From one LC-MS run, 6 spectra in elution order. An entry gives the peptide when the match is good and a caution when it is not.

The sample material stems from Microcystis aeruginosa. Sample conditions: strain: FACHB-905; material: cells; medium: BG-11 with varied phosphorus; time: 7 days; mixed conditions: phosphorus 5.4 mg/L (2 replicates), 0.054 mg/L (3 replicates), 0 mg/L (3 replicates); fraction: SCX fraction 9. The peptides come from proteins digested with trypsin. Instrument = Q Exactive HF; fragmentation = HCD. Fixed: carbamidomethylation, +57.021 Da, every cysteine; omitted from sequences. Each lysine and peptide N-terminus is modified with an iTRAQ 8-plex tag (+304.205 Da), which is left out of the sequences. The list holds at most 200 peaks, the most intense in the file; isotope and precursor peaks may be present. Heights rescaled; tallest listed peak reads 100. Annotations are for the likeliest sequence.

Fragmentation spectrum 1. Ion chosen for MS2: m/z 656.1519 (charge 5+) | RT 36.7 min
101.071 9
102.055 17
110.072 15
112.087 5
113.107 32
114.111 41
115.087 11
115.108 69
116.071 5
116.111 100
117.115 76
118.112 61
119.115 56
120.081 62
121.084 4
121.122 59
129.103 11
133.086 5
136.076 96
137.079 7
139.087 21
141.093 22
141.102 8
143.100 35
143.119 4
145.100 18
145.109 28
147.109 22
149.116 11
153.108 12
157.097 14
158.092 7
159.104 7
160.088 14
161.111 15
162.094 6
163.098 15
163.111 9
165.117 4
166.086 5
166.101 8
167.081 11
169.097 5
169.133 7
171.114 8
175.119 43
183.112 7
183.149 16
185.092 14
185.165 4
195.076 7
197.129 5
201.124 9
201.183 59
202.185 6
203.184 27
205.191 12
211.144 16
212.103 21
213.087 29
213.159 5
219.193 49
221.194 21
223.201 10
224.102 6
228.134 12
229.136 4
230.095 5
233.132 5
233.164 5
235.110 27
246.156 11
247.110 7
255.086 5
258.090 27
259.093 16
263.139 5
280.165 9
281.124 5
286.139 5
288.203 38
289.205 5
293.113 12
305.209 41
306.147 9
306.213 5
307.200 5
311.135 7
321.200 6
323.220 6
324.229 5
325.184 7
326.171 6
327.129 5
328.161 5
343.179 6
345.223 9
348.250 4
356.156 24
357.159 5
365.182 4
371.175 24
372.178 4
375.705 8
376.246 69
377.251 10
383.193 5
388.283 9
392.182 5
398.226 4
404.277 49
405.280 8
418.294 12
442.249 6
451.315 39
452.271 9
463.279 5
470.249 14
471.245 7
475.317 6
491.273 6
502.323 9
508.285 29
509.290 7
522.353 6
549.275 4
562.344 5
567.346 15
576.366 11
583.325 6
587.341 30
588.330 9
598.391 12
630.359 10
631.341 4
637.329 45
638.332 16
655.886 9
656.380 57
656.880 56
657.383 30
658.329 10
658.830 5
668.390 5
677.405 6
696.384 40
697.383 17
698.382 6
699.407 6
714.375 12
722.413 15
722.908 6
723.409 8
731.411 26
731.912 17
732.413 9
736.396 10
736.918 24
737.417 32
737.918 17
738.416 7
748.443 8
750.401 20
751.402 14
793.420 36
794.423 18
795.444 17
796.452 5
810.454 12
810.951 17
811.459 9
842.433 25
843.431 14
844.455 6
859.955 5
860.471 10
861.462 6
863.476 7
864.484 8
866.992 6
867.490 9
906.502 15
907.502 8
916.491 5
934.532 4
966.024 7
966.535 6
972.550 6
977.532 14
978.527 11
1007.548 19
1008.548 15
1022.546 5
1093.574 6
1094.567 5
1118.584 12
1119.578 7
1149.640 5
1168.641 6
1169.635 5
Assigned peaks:
175.119  y1 +R
246.156  y2 +A
345.223  y3 +V
508.285  y4 +Y
637.329  y5 +E
736.396  y6 +V
793.420  y7 +G
906.502  y8 +L
1118.584  y10 +PD
404.277  b1 +V
567.346  b2 +Y
696.384  b3 +E
795.444  b4 +V
731.411  b7^2+ +M(ox)SK
859.955  b9^2+ +PC
916.491  b10^2+ +I
966.024  b11^2+ +V
158.092  y1-NH3
714.375  y13-H2O^2+
722.413  b7-H2O^2+
668.390  a3
286.139  int. DLG
326.171  int. IN(deam)P
371.175  int. PCI
383.193  int. PDLG
392.182  int. YEV
583.325  int. PCIVI
102.055  Imm-E
112.087  Imm-R-NH3
136.076  Imm-Y
113.107  tag reporter
114.111  tag reporter
115.108  tag reporter
116.111  tag reporter
117.115  tag reporter
118.112  tag reporter
119.115  tag reporter
121.122  tag reporter
137.079  Imm-Y iso1
372.178  int. PCI iso1
405.280  b1 iso1
509.290  y4 iso1
638.332  y5 iso1
697.383  b3 iso1
698.382  b3 iso2
731.912  b7^2+ iso1
732.413  b7^2+ iso2
794.423  y7 iso1
796.452  b4 iso1
907.502  y8 iso1
1119.578  y10 iso1
Interpretation: VYEVM(ox)SKPCIVIN(deam)PDLGVEYVAR (prob. 65%); alternatively VYEVM(ox)SKPCIVINPDLGVEYVAR selected as M+1 (prob. 25%)
The extra dalton could be deamidation or an isotope peak.
Measured neutral mass: 3275.723 Da

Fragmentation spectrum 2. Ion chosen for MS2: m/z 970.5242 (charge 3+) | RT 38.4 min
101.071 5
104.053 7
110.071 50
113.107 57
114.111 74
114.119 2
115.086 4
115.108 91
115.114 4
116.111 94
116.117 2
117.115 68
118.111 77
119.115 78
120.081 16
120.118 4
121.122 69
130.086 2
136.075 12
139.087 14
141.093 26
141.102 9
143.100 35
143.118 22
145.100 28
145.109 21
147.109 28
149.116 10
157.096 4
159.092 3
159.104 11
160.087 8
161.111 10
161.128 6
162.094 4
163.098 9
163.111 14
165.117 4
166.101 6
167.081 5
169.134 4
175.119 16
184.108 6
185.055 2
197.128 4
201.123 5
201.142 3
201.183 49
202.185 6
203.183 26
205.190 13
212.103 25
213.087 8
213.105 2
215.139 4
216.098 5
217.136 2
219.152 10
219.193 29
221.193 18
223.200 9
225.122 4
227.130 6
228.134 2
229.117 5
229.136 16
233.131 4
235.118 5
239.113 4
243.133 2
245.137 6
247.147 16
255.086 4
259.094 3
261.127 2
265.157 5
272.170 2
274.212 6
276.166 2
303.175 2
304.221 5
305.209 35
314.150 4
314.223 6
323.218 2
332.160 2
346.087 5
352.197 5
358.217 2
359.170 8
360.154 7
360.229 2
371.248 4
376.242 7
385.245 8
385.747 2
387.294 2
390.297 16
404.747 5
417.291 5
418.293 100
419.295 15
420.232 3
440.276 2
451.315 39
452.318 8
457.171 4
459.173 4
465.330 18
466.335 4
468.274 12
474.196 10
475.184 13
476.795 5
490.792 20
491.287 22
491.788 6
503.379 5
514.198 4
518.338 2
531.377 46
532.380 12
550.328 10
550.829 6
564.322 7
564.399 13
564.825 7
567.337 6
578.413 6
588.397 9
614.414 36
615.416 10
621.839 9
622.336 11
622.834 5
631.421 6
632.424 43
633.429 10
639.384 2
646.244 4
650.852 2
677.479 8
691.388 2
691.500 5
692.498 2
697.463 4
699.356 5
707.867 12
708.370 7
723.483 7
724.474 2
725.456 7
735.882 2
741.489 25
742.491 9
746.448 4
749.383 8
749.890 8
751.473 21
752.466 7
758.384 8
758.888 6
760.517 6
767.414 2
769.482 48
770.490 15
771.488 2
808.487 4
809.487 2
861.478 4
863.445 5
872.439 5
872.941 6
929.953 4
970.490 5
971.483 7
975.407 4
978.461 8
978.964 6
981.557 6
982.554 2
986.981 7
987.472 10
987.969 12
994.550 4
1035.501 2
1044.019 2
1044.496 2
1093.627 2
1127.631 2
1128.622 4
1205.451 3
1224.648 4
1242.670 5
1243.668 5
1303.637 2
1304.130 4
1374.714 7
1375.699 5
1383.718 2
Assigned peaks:
451.315  y1 +K
564.399  y2 +I
677.479  y3 +L
418.293  b1 +I
531.377  b2 +I
632.424  b3 +T
769.482  b4 +H
385.245  b4^2+
490.792  b6^2+ +PN
564.322  b7^2+ +F
1242.670  b8 +N(deam)
621.839  b8^2+
707.867  b10^2+ +GN(deam)
758.384  b11^2+ +T
872.439  b13^2+ +LD
986.981  b15^2+ +ND
760.517  y4-CH4SO
614.414  b3-H2O
751.473  b4-H2O
376.242  b4-H2O^2+
1224.648  b8-H2O
699.356  b10-NH3^2+
749.383  b11-H2O^2+
978.461  b15-NH3^2+
390.297  a1
503.379  a2
741.489  a4
352.197  int. ITH
359.170  int. PNF
474.196  int. PNFN(deam)
646.244  int. PNFN(deam)GN(deam)
104.053  Imm-M
110.071  Imm-H
305.209  intact tag
113.107  tag reporter
114.111  tag reporter
114.119  tag reporter
115.108  tag reporter
115.114  tag reporter
116.111  tag reporter
116.117  tag reporter
117.115  tag reporter
118.111  tag reporter
119.115  tag reporter
120.118  tag reporter
121.122  tag reporter
385.747  b4^2+ iso1
419.295  b1 iso1
452.318  y1 iso1
532.380  b2 iso1
564.825  b7^2+ iso1
615.416  b3-H2O iso1
622.336  b8^2+ iso1
622.834  b8^2+ iso2
633.429  b3 iso1
708.370  b10^2+ iso1
742.491  a4 iso1
749.890  b11-H2O^2+ iso1
758.888  b11^2+ iso1
770.490  b4 iso1
771.488  b4 iso2
872.941  b13^2+ iso1
978.964  b15-NH3^2+ iso1
1243.668  b8 iso1
Interpretation: IITHPNFN(deam)GN(deam)TLDNDIM(ox)LIK (prob. 80%); alternatively IITHPN(deam)FNGN(deam)TLDNDIM(ox)LIK (prob. 10%)
These differ only in where the modification sits.
Measured neutral mass: 2908.551 Da

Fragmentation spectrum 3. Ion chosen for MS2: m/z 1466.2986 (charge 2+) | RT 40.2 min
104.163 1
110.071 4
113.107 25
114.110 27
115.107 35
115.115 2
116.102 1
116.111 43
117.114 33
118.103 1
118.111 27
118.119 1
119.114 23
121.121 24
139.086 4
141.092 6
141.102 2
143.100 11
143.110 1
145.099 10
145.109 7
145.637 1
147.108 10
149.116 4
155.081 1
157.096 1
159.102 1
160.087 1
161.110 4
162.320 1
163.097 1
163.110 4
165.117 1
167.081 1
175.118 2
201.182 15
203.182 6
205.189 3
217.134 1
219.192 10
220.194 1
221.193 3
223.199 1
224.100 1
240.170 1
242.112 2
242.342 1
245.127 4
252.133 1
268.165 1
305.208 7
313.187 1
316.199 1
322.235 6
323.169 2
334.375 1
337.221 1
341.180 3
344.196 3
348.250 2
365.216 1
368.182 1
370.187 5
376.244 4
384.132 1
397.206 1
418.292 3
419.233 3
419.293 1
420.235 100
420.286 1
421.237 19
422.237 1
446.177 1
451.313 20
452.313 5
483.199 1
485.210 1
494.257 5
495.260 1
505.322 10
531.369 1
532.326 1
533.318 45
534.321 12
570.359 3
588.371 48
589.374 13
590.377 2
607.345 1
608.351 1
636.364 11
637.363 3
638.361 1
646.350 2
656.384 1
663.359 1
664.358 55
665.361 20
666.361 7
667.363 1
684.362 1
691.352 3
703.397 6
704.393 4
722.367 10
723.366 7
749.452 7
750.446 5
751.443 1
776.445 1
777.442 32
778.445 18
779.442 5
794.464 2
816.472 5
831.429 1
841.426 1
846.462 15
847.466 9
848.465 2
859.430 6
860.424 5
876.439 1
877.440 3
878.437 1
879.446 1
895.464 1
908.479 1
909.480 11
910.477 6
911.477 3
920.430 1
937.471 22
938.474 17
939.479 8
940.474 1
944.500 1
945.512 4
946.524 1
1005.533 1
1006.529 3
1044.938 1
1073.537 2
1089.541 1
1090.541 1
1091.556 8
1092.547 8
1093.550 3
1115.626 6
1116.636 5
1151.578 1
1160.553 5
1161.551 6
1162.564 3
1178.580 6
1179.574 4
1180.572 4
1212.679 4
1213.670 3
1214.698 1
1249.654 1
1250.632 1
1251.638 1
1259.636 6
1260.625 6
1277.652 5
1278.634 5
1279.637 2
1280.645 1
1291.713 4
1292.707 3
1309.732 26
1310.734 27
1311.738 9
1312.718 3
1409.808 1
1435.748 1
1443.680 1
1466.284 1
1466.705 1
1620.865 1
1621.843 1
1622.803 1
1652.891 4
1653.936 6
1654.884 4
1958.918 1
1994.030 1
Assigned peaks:
451.313  y1 +K
588.371  y2 +H
703.397  y3 +D
1115.626  y7
1212.679  y8 +P
1309.732  y9 +P
420.235  b1 +D
533.318  b2 +I
664.358  b3 +M
777.442  b4 +L
937.471  b5 +C
1178.580  b8 +PGS
1277.652  b9 +V
570.359  y2-H2O
1291.713  y9-H2O
646.350  b3-H2O
1073.537  b7-H2O
1160.553  b8-H2O
1259.636  b9-H2O
505.322  a2
636.364  a3
749.452  a4
909.480  a5
1249.654  a9
155.081  int. PG
224.100  int. PGS-H2O
242.112  int. PGS
245.127  int. PF
252.133  int. PPG
268.165  int. PGI
341.180  int. PGSV
344.196  int. VPF
365.216  int. PPGI
397.206  int. PGIE
494.257  int. PPGIE
110.071  Imm-H
305.208  intact tag
113.107  tag reporter
114.110  tag reporter
115.107  tag reporter
115.115  tag reporter
116.102  tag reporter
116.111  tag reporter
117.114  tag reporter
118.103  tag reporter
118.111  tag reporter
118.119  tag reporter
119.114  tag reporter
121.121  tag reporter
421.237  b1 iso1
422.237  b1 iso2
452.313  y1 iso1
495.260  int. PPGIE iso1
534.321  b2 iso1
589.374  y2 iso1
590.377  y2 iso2
637.363  a3 iso1
638.361  a3 iso2
665.361  b3 iso1
666.361  b3 iso2
667.363  b3 iso3
778.445  b4 iso1
779.442  b4 iso2
910.477  a5 iso1
911.477  a5 iso2
938.474  b5 iso1
939.479  b5 iso2
940.474  b5 iso3
1116.636  y7 iso1
1161.551  b8-H2O iso1
1162.564  b8-H2O iso2
1179.574  b8 iso1
1180.572  b8 iso2
1292.707  y9-H2O iso1
1310.734  y9 iso1
1311.738  y9 iso2
Interpretation: DIMLCPGSVPFVPPGIEIDHK selected as M+2 (prob. 99%)
Measured neutral mass: 2930.583 Da (M+2 peak)

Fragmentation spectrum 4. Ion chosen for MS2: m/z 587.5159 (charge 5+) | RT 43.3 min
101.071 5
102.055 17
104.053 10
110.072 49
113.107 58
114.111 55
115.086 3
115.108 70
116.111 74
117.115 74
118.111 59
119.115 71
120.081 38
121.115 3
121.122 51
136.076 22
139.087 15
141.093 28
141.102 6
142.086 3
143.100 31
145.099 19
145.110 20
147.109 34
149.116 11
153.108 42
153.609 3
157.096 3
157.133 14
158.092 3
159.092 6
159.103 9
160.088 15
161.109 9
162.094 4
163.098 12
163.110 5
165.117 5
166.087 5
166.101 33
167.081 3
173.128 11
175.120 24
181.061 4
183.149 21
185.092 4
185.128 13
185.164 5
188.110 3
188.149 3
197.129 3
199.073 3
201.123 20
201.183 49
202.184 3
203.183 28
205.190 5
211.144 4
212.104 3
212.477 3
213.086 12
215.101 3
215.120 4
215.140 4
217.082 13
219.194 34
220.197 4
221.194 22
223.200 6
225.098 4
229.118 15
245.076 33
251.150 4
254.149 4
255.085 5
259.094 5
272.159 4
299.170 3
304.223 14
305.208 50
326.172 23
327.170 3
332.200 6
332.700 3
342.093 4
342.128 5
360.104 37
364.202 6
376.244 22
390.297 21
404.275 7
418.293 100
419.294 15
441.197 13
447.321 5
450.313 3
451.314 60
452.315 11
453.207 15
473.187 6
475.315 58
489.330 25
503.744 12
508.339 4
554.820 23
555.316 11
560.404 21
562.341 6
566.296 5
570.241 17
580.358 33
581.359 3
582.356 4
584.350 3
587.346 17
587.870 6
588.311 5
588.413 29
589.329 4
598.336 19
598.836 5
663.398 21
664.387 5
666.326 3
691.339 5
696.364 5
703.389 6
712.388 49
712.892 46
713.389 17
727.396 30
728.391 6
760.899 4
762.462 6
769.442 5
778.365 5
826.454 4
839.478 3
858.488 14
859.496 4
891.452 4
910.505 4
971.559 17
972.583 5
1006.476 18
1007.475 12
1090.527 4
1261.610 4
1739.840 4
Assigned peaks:
451.314  y1 +K
580.358  y2 +E
727.396  y3 +M(ox)
364.202  y3^2+
826.454  y4 +V
418.293  b1 +L
858.488  b5
971.559  b6 +L
554.820  b7^2+ +H
598.336  b8^2+ +S
712.388  b10^2+ +ID
760.899  b11^2+ +P
562.341  y2-H2O
663.398  y3-CH4SO
332.200  y3-CH4SO^2+
762.462  y4-CH4SO
589.329  b8-H2O^2+
703.389  b10-H2O^2+
390.297  a1
326.172  int. IDP
342.093  int. DED-H2O
342.128  int. PDE
360.104  int. DED
441.197  int. PDEV
453.207  int. HSID
473.187  int. LDED
570.241  int. PLDED
691.339  int. PDEVLH
102.055  Imm-E
104.053  Imm-M
110.072  Imm-H
113.107  tag reporter
114.111  tag reporter
115.108  tag reporter
116.111  tag reporter
117.115  tag reporter
118.111  tag reporter
119.115  tag reporter
121.115  tag reporter
121.122  tag reporter
332.700  y3-CH4SO^2+ iso1
419.294  b1 iso1
452.315  y1 iso1
581.359  y2 iso1
598.836  b8^2+ iso1
712.892  b10^2+ iso1
713.389  b10^2+ iso2
859.496  b5 iso1
Interpretation: LPDEVLHSIDPLDEDLVM(ox)EK selected as M+2 (prob. 99%)
Measured neutral mass: 2932.543 Da (M+2 peak)

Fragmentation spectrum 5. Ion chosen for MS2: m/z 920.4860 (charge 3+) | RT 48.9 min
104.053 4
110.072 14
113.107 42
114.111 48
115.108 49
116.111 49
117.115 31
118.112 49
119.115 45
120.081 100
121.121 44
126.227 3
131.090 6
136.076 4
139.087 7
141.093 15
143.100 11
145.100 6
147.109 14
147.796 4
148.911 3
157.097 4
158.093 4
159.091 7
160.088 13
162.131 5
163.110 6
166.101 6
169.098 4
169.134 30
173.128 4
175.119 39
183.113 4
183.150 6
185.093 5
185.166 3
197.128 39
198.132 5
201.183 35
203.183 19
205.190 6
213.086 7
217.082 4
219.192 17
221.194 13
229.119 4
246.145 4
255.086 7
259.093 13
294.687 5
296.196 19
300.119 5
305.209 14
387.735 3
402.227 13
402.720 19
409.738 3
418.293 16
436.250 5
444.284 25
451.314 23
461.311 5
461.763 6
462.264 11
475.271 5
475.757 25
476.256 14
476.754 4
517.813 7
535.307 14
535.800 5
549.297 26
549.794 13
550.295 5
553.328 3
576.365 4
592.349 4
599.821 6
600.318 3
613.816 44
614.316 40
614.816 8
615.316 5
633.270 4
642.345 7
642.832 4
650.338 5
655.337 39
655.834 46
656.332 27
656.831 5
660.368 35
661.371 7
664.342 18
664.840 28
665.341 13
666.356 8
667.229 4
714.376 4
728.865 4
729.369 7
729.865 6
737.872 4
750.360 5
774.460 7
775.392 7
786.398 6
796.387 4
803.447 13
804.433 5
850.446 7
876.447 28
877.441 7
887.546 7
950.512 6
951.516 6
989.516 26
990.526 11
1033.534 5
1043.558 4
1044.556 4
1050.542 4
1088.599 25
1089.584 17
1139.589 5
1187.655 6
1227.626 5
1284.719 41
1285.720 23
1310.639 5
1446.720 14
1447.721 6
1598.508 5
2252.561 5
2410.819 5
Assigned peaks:
175.119  y1 +R
444.284  y4 +GIV
660.368  y6 +SE
775.392  y7 +D
876.447  y8 +T
989.516  y9 +L
1088.599  y10 +V
1187.655  y11 +V
1284.719  y12 +P
461.311  b1 +R
592.349  b2 +M
803.447  b4 +PN
402.227  b4^2+
950.512  b5 +F
475.757  b5^2+
549.297  b6^2+ +F
613.816  b7^2+ +E
664.342  b8^2+ +T
737.872  b9^2+ +F
786.398  b10^2+ +P
158.093  y1-NH3
642.345  y6-H2O
535.800  y10-H2O^2+
1310.639  b8-NH3
655.337  b8-H2O^2+
655.834  b8-NH3^2+
728.865  b9-H2O^2+
729.369  b9-NH3^2+
169.134  int. PV-CO
197.128  int. PV
217.082  int. TD
296.196  int. PVV
104.053  Imm-M
305.209  intact tag
113.107  tag reporter
114.111  tag reporter
115.108  tag reporter
116.111  tag reporter
117.115  tag reporter
118.112  tag reporter
119.115  tag reporter
121.121  tag reporter
198.132  int. PV iso1
476.256  b5^2+ iso1
476.754  b5^2+ iso2
549.794  b6^2+ iso1
550.295  b6^2+ iso2
614.316  b7^2+ iso1
614.816  b7^2+ iso2
615.316  b7^2+ iso3
656.332  b8-NH3^2+ iso1
656.831  b8-NH3^2+ iso2
661.371  y6 iso1
664.840  b8^2+ iso1
665.341  b8^2+ iso2
729.865  b9-NH3^2+ iso1
951.516  b5 iso1
990.526  y9 iso1
1285.720  y12 iso1
Interpretation: RMPNFFETFPVVLTDSEGIVR selected as M+1 (prob. 99%)
Measured neutral mass: 2758.436 Da (M+1 peak)

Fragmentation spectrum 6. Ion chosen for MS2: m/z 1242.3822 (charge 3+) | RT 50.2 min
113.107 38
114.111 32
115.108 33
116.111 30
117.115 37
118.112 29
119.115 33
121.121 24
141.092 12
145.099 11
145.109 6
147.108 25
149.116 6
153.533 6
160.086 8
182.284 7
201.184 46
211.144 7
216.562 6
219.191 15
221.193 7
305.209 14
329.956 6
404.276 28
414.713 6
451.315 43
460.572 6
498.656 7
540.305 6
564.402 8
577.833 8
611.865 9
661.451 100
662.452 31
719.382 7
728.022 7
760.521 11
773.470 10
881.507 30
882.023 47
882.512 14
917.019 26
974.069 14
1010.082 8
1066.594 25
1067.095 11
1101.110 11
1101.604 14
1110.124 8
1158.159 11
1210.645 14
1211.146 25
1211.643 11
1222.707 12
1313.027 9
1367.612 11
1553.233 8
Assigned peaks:
451.315  y1 +K
564.402  y2 +L
661.451  y3 +P
760.521  y4 +V
404.276  b1 +V
719.382  b4 +GEE
1222.707  b6 +AK
611.865  b6^2+
773.470  b9^2+ +PLL
881.507  b11^2+ +TD
917.019  b12^2+ +A
1066.594  b15^2+ +IAD
1110.124  b16^2+ +S
1101.110  b16-H2O^2+
1158.159  b17-NH3^2+
211.144  int. PL
305.209  intact tag
113.107  tag reporter
114.111  tag reporter
115.108  tag reporter
116.111  tag reporter
117.115  tag reporter
118.112  tag reporter
119.115  tag reporter
121.121  tag reporter
662.452  y3 iso1
1067.095  b15^2+ iso1
1101.604  b16-H2O^2+ iso1
Interpretation: VGEEAKPLLTDAIADSILSETMAVPLK selected as M+1 (prob. 90%)
Measured neutral mass: 3724.125 Da (M+1 peak)